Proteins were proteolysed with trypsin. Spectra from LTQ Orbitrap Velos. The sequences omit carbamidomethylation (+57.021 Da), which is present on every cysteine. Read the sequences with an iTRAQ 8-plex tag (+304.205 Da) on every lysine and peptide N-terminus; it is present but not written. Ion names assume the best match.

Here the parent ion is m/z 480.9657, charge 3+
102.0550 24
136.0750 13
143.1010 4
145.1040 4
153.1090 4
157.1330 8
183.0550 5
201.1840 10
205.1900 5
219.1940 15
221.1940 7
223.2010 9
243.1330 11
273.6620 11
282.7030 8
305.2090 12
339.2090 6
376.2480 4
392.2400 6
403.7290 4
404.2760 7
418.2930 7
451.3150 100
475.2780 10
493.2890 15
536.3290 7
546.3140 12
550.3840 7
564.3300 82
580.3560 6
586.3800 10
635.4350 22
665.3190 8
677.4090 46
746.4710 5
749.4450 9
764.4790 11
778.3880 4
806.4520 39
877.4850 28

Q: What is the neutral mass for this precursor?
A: 1439.875 Da, calculated as (m/z − 1.00728) × 3.

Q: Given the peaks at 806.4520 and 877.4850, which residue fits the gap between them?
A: The residue mass of alanine (A) is 71.0371, which matches the gap of 71.0330.

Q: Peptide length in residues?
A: 8 residues long.

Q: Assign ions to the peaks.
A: y1 +K 451.32, y2++ +L 282.70, y3 +A 635.44, y4 +E 764.48, b1 +S 392.24, b2 +T 493.29, b3 +A 564.33, b4 +L 677.41, b5 +E 806.45, b6 +A 877.49, y4-H2O 746.47, b2-H2O 475.28, b3-H2O 546.31, a3 536.33, int(LE) 243.13, imm. E 102.06, intact tag 305.21

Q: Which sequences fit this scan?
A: STALEALK
Chance of being right: 99%
Next best: none close

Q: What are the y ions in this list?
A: y1, y2, y3 and y4.

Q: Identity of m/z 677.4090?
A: m/z: 677.4090 | Ion: b4 | Description: the first 4 residues (STAL), charge 1+

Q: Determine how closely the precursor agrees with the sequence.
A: The calculated m/z is 480.9676, so the error is -3.9 ppm.

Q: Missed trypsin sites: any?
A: There are none.